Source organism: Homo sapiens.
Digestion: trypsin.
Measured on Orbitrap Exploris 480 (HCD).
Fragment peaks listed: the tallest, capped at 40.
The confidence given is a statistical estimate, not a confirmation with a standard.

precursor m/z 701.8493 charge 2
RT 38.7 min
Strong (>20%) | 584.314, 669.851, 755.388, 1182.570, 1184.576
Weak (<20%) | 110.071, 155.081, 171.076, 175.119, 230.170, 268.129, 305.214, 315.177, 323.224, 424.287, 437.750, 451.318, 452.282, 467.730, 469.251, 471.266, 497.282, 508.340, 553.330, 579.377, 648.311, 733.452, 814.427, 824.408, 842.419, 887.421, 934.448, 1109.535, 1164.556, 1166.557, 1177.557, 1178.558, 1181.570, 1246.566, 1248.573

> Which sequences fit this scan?
[TMTpro]-FTSDSPM[Oxidation]AAR - almost certain, 99%

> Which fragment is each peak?
175.12 y1
648.31 y6
452.28 b1
553.33 b2
755.39 b4
842.42 b5
497.28 y5-CH4SO
584.31 y6-CH4SO
887.42 y9-CH4SO
824.41 b5-H2O
424.29 a1
814.43 a5
669.85 p-CH4SO^2
305.21 intact tag

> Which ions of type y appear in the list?
y1 and y6.

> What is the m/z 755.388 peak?
The ion b4 gives the peak at m/z 755.388; it corresponds to the first 4 residues (FTSD), charge 1+.

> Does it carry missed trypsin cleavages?
No, none.

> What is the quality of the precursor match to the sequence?
m/z calculated: 701.8514. Resulting error: -3.0 ppm.